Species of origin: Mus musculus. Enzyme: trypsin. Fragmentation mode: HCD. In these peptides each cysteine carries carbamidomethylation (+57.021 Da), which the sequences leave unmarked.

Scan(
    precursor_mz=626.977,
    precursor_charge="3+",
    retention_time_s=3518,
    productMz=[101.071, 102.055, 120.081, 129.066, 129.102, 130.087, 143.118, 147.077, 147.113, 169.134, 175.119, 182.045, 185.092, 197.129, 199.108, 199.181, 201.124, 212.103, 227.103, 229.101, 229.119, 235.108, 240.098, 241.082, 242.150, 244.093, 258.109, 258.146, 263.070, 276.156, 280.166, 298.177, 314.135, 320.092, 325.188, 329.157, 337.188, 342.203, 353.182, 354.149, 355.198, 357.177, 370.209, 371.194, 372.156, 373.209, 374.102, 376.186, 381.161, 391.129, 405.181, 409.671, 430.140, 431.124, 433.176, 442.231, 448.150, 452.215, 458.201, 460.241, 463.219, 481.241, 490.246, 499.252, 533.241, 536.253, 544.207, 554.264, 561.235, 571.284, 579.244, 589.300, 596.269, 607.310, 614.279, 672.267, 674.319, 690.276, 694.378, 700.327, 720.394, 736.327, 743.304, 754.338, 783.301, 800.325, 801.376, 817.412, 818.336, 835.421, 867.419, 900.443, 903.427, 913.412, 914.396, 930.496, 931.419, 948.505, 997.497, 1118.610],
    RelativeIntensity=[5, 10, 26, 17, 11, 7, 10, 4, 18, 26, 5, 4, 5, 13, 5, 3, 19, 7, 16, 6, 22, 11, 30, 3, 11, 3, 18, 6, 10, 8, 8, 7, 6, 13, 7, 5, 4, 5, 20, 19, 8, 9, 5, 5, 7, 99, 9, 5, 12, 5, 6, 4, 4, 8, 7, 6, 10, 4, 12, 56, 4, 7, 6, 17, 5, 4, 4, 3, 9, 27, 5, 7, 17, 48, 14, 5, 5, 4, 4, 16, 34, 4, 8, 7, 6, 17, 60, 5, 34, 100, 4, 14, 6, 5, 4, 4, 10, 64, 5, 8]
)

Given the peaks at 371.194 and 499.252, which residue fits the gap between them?
The residue mass of glutamine (Q) is 128.059, which matches the gap of 128.058.

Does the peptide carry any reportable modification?
Yes. What should be reported: oxidation on M6.

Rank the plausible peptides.
1. EQLQDM(ox)GLIDLFSPEK (prob. 99%)

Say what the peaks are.
- y7, 835.421
- y3, 373.209
- y8, 948.505
- y4, 460.241
- y5, 607.310
- y6, 720.394
- b7, 818.336
- b2-H2O, 240.098
- Imm-F, 120.081
- int. ID, 229.119
- b3-H2O, 353.182
- int. ID-CO, 201.124
- y1, 147.113
- b2, 258.109
- b5-H2O, 596.269
- b4, 499.252
- b7-H2O, 800.325
- int. PE, 227.103
- b5, 614.279
- int. DM(ox)G, 320.092
- int. QL, 242.150
- int. FS, 235.108
- y1-H2O, 129.102
- a1, 102.055
- b8, 931.419
- int. QDM(ox)G, 448.150
- int. DM(ox), 263.070
- int. LQD, 357.177
- b6-H2O, 743.304
- y3-H2O, 355.198
- y2, 276.156
- y10, 1118.610
- b4-H2O, 481.241
- y1-NH3, 130.087
- b7-CH4SO, 754.338
- y5-H2O, 589.300
- int. DM(ox)GL, 433.176
- y2-H2O, 258.146
- int. SPE, 314.135
- y4-H2O, 442.231
- a8, 903.427
- int. PE-CO, 199.108
- int. SP, 185.092
- int. QDM(ox), 391.129
- b3, 371.194
- Imm-Q, 101.071
- y7-H2O, 817.412
- int. LID, 342.203
- b8-H2O, 913.412
- int. QLQ, 370.209
- int. DLF, 376.186
- y8-H2O, 930.496
- int. DLFS, 463.219
- b8-NH3, 914.396
- b8-CH4SO, 867.419
- b2-NH3, 241.082
- int. QD, 244.093